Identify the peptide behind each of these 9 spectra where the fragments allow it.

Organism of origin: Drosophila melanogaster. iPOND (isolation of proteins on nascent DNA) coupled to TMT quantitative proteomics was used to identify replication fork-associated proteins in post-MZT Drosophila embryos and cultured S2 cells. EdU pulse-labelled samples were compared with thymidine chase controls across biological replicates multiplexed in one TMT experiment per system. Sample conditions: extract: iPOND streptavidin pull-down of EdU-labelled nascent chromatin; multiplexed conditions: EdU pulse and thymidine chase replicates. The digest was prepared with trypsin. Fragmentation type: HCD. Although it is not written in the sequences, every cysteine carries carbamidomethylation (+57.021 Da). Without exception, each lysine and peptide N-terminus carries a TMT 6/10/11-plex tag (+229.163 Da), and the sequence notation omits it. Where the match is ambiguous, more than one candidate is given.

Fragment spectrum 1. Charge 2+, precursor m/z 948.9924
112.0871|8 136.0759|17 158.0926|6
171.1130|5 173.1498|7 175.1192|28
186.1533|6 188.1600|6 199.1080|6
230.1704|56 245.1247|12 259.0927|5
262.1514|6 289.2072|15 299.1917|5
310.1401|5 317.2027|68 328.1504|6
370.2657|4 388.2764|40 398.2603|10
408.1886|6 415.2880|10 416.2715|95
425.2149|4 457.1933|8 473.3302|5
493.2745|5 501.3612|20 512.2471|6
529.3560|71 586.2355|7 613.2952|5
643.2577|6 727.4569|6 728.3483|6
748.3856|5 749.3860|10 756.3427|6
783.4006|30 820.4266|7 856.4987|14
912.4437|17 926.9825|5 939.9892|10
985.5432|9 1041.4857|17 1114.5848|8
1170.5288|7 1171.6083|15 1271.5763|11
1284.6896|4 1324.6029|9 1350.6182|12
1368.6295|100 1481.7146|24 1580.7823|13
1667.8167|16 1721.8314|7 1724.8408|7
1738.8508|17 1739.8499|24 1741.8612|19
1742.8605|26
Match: SVLPTEEEGLTSYSR, 0.99
Assigned peaks: imm. R-NH3 at 112.09, imm. Y at 136.08, y1-NH3 at 158.09, int. GL at 171.11, y1 at 175.12, int. PT at 199.11, tag ion at 230.17, y2-NH3 at 245.12, int. EE at 259.09, y2 at 262.15, a1 at 289.21, int. PTE-H2O at 310.14, b1 at 317.20, int. PTE at 328.15, a2 at 388.28, b2-H2O at 398.26, y3-NH3 at 408.19, b2 at 416.27, y3 at 425.21, int. PTEE at 457.19, a3 at 501.36, y4 at 512.25, b3 at 529.36, int. PTEEE at 586.24, y5 at 613.30, int. PTEEEG at 643.26, b5 at 727.46, y7 at 783.40, b6 at 856.50, y8 at 912.44, parent-H2O^2 at 939.99, b7 at 985.54, y9 at 1041.49, b8 at 1114.58, y10 at 1170.53, b9 at 1171.61, y11 at 1271.58, b10 at 1284.69, y12-H2O at 1350.62, y12 at 1368.63, y13 at 1481.71, y14 at 1580.78

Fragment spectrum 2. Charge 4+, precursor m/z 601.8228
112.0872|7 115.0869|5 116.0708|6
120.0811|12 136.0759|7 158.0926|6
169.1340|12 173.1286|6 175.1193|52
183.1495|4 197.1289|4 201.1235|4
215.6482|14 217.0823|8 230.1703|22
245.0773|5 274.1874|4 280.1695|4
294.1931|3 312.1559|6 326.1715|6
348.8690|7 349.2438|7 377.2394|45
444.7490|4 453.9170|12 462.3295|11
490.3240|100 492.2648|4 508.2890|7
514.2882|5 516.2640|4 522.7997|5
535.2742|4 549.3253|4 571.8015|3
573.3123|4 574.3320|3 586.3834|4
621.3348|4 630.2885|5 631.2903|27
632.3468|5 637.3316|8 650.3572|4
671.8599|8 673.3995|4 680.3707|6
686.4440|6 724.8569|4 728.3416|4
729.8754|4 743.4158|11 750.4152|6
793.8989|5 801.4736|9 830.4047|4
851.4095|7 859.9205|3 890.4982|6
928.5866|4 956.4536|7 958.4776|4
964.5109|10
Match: FLPVDEDTVDRLSEEVRR, 0.99
Assigned peaks: imm. R-NH3 at 112.09, imm. F at 120.08, y1-NH3 at 158.09, int. PV-CO at 169.13, int. TV-CO at 173.13, y1 at 175.12, int. PV at 197.13, int. TV at 201.12, y3^2 at 215.65, int. DT at 217.08, tag ion at 230.17, int. DE at 245.08, y4^2 at 280.17, int. PVD at 312.16, y8^3 at 348.87, a1 at 349.24, b1 at 377.24, y7^2 at 444.75, y11^3 at 453.92, a2 at 462.33, b2 at 490.32, y8-NH3^2 at 514.29, y8^2 at 522.80, y13^3 at 535.27, y9-NH3^2 at 571.80, y10-NH3^2 at 621.33, y11-NH3^2 at 671.86, y11^2 at 680.37, b4 at 686.44, y13-NH3^2 at 793.90, b5 at 801.47, y14-NH3^2 at 851.41, y14^2 at 859.92

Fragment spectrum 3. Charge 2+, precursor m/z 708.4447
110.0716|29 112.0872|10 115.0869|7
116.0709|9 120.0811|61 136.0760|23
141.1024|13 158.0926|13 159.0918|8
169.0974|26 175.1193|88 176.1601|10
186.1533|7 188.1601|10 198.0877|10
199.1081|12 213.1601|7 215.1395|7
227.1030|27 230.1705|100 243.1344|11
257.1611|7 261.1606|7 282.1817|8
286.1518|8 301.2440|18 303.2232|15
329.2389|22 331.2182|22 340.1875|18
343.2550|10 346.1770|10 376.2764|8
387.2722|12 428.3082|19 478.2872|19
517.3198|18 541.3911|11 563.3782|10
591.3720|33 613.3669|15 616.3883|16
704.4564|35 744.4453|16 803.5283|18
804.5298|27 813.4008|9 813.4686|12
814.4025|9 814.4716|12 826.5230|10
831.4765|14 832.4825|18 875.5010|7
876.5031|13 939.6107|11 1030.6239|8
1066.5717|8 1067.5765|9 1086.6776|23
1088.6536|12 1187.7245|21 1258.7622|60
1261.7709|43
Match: TFLIVPELVR, 0.99
Assigned peaks: imm. R-NH3 at 112.09, imm. F at 120.08, y1-NH3 at 158.09, y1 at 175.12, tag ion at 230.17, y2-NH3 at 257.16, a1 at 303.22, b1 at 331.22, int. PEL at 340.19, y3 at 387.27, b2 at 478.29, a3 at 563.38, b3 at 591.37, y5 at 613.37, b4 at 704.46, b5 at 803.53

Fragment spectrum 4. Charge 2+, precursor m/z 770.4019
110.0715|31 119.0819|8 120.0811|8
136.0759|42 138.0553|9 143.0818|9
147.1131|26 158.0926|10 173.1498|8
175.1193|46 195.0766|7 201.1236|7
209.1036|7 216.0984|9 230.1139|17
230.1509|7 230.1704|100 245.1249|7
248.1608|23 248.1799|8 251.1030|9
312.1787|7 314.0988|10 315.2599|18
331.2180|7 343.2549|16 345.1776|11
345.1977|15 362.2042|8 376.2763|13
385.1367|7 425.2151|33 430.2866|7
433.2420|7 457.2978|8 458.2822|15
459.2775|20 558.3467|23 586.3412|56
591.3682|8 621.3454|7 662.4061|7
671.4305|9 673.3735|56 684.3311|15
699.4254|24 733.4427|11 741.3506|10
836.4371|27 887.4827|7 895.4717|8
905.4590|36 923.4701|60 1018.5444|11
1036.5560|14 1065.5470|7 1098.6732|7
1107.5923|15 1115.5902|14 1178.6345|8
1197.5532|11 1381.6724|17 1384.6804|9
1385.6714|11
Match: INNTTNLDYSR, 0.98
Assigned peaks: imm. Y at 136.08, y1-NH3 at 158.09, y1 at 175.12, tag ion at 230.17, y2-NH3 at 245.12, a1 at 315.26, b1 at 343.25, y3 at 425.22, b2 at 457.30, b6 at 887.48, b8 at 1115.59, y10 at 1197.55

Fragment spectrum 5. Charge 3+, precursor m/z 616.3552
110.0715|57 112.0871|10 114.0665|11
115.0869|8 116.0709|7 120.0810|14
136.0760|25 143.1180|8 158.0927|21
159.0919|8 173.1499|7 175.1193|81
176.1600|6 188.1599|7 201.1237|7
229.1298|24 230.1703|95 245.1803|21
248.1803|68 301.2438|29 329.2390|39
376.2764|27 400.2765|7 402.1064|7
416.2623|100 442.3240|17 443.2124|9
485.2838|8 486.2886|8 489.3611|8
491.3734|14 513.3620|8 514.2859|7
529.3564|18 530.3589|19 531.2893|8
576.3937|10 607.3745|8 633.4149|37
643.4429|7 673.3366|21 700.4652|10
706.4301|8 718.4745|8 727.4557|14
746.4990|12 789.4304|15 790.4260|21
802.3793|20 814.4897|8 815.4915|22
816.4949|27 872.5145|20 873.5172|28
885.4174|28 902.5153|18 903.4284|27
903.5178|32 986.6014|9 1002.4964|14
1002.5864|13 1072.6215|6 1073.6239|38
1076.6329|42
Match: SPSGDETVVIGSIK, 0.99
Assigned peaks: tag ion at 230.17, y1 at 376.28, y2 at 489.36, y3 at 576.39, y4 at 633.41, b5 at 673.34, y5 at 746.50, b6 at 802.38, b7-H2O at 885.42, b7 at 903.43, b8 at 1002.50

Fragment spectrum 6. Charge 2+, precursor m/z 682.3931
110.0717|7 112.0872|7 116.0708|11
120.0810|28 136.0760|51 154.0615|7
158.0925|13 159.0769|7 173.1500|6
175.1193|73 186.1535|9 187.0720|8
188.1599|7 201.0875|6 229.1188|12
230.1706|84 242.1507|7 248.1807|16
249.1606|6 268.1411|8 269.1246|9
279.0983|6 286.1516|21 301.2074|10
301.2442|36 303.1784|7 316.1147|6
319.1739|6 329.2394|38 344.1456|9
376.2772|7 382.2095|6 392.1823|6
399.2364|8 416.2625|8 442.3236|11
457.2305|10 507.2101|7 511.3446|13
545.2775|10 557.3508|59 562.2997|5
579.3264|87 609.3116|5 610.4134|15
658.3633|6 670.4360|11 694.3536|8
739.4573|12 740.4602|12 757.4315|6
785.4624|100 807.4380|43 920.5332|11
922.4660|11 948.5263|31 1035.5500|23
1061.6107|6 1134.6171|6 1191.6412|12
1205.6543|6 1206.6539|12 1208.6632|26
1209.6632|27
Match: VLDIDYLQR, 0.99
Assigned peaks: imm. R-NH3 at 112.09, imm. Y at 136.08, y1-NH3 at 158.09, y1 at 175.12, int. LD at 229.12, tag ion at 230.17, int. LQ at 242.15, int. DY at 279.10, y2-NH3 at 286.15, a1 at 301.24, y2 at 303.18, b1 at 329.24, int. DID at 344.15, int. IDY at 392.18, y3-NH3 at 399.24, y3 at 416.26, b2 at 442.32, int. LDID at 457.23, int. DIDY at 507.21, b3 at 557.35, y4-NH3 at 562.30, y4 at 579.33, b4 at 670.44, y5 at 694.35, b5 at 785.46, y6 at 807.44, a6 at 920.53, y7 at 922.47, b6 at 948.53, y8 at 1035.55, b7 at 1061.61

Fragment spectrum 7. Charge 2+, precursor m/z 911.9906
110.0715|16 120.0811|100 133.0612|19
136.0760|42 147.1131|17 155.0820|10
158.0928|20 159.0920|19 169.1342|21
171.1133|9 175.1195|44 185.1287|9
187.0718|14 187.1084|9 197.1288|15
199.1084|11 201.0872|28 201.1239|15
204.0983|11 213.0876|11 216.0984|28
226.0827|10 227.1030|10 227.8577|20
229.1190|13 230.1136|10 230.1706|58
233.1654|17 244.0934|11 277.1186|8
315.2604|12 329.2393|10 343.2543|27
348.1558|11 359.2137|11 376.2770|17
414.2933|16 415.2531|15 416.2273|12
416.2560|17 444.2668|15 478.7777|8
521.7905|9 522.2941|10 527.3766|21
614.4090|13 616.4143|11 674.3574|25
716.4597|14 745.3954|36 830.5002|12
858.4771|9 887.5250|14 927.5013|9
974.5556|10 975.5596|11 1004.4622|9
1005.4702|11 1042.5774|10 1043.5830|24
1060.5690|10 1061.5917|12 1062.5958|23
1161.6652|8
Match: IALSTGGGSSVAEFLAN, 0.90
Assigned peaks: imm. F at 120.08, y1 at 133.06, y2-NH3 at 187.07, y2 at 204.10, int. TGG at 216.10, tag ion at 230.17, a1 at 315.26, b1 at 343.25, int. AEF at 348.16, b2 at 414.29, b3 at 527.38, b4 at 614.41, y7-H2O at 745.40, b10-H2O at 1042.58

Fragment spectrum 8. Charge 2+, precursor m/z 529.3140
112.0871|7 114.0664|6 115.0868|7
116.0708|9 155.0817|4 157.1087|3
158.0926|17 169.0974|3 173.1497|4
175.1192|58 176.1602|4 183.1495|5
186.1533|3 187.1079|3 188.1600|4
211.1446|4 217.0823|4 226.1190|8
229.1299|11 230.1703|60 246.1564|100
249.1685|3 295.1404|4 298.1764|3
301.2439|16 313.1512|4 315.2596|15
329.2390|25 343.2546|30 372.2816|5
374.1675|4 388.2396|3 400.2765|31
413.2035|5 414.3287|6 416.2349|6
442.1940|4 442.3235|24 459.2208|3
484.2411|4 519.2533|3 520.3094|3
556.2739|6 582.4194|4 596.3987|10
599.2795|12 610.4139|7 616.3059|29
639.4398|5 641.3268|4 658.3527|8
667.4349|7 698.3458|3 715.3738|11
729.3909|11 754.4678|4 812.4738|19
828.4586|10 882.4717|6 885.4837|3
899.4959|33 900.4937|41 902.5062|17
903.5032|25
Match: LVPGASER, 0.80; alternatively none of these, 0.20
Assigned peaks: imm. R-NH3 at 112.09, y1-H2O at 157.11, y1-NH3 at 158.09, y1 at 175.12, int. PGA at 226.12, tag ion at 230.17, int. PGAS at 313.15, a1 at 315.26, b1 at 343.25, y3-NH3 at 374.17, a2 at 414.33, int. PGASE at 442.19, b2 at 442.32, y5 at 519.25, parent-H2O^2 at 520.31, b4 at 596.40, y6-NH3 at 599.28, y6 at 616.31, a5 at 639.44, b5 at 667.43, y7-NH3 at 698.35, y7 at 715.37, b6 at 754.47
Further peaks fit a co-eluting peptide: VAPLSDAR/2 at m/z 529.31, with y2 at 246.16, b2 at 400.28, b4 at 610.41, y6 at 658.35, y7 at 729.39, b6 at 812.47

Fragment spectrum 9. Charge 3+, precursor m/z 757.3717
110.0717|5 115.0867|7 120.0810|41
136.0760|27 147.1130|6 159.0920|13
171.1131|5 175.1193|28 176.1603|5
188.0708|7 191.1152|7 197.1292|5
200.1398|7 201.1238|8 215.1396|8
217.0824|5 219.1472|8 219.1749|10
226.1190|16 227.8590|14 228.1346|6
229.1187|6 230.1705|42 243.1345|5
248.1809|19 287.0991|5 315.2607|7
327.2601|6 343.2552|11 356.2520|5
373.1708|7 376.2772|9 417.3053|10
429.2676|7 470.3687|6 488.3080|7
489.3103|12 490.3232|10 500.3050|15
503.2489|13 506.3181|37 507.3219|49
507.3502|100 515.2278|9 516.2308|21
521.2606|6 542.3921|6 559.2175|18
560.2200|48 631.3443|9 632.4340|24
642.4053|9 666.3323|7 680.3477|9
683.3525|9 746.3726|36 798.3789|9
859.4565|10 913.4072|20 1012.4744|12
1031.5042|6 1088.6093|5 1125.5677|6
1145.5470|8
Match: AQAMDLDGNLVDDFVFDR, 0.99
Assigned peaks: imm. F at 120.08, y1 at 175.12, tag ion at 230.17, int. DGN at 287.10, b2 at 429.27, b3 at 500.31, b4 at 631.34, y5-NH3 at 666.33, y5 at 683.35, b5 at 746.37, y6 at 798.38, b6 at 859.46, y7 at 913.41, y8 at 1012.47, b8 at 1031.50, y9 at 1125.57, b9 at 1145.55